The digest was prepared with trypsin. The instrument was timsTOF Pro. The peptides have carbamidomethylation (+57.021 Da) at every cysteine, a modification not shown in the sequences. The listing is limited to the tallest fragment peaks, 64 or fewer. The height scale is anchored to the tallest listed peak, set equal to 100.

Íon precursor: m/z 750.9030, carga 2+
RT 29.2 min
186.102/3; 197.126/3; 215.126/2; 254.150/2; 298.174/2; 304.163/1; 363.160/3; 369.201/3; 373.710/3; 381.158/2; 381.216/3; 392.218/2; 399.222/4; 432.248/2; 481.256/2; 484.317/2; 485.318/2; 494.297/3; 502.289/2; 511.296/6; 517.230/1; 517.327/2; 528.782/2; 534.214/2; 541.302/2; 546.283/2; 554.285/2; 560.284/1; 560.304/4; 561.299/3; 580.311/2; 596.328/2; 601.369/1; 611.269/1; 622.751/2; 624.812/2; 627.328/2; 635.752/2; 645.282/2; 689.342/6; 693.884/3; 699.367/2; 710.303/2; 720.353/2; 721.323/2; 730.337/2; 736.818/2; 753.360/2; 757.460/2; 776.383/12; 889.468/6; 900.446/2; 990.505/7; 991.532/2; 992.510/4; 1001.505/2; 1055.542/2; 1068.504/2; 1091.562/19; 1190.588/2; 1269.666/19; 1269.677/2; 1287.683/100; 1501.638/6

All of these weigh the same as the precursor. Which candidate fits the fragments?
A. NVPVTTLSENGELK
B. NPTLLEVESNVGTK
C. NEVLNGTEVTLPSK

Candidate A, NVPVTTLSENGELK. A count of matched b and y ions gives 11 for A, 1 for B and 1 for C.

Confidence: 0.99
Identified fragments: 560.30 (y5), 689.34 (y6), 776.38 (y7), 889.47 (y8), 990.51 (y9), 1091.56 (y10), 546.28 (y10^2), 1287.68 (y12), 693.88 (y13^2), 511.30 (b5), 1055.54 (b10), 1269.67 (y12-H2O)